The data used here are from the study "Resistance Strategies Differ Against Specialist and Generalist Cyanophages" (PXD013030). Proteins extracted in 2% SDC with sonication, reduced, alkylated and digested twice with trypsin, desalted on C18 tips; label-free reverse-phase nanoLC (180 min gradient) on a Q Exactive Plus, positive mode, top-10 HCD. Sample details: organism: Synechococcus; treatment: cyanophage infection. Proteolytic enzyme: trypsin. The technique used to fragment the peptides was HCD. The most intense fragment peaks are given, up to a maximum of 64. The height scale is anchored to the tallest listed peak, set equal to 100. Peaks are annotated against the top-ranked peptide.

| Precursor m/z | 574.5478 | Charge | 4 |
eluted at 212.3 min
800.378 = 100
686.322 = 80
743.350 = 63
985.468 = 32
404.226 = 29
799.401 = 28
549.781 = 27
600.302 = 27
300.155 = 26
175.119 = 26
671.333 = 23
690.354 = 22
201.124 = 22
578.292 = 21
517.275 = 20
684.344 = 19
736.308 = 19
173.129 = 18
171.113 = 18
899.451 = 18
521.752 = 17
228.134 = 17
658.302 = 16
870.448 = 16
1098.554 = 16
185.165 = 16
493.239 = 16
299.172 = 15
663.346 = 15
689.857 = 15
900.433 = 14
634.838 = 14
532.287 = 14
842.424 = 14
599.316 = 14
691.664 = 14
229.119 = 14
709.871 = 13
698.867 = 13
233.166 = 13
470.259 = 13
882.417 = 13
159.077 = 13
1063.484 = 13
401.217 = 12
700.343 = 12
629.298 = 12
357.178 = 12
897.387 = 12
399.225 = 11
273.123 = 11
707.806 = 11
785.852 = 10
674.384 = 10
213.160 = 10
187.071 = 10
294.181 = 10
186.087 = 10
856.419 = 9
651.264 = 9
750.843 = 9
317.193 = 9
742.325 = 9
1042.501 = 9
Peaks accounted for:
| m/z | ion |
|---|---|
| 159.08 | AD-CO internal |
| 171.11 | AV internal |
| 185.17 | VI-CO internal |
| 187.07 | AD internal |
| 201.12 | DI-CO internal |
| 213.16 | VI internal |
| 228.13 | VQ internal |
| 229.12 | DI internal |
| 299.17 | VQA internal |
| 300.16 | ADI internal |
| 357.18 | EVQ internal |
| 399.23 | AVID internal |
| 493.24 | y11²⁺ |
| 549.78 | b10²⁺ |
| 599.32 | b11²⁺ |
| 600.30 | b5 |
| 629.30 | y7 |
| 634.84 | y14²⁺ |
| 671.33 | b6 |
| 686.32 | y8 |
| 689.86 | y15-H2O²⁺ |
| 690.35 | y15-NH3²⁺ |
| 698.87 | y15²⁺ |
| 799.40 | y9 |
| 800.38 | b7 |
| 870.45 | y10 |
| 882.42 | b8-NH3 |
| 899.45 | b8 |
| 985.47 | y11 |
| 1098.55 | b10 |
Proposed sequence: [Carbamidomethyl]-KADIDAEVQAVIDAIGSSHGGGK
Confidence: long shot
Lower-ranked matches: K[Carbamidomethyl]ADIDAEVQAVIDAIGSSHGGGK (long shot); KADID[Carbamidomethyl]AEVQAVIDAIGSSHGGGK (long shot); KAD[Carbamidomethyl]IDAEVQAVIDAIGSSHGGGK (long shot)
Measured neutral mass: 2294.162 Da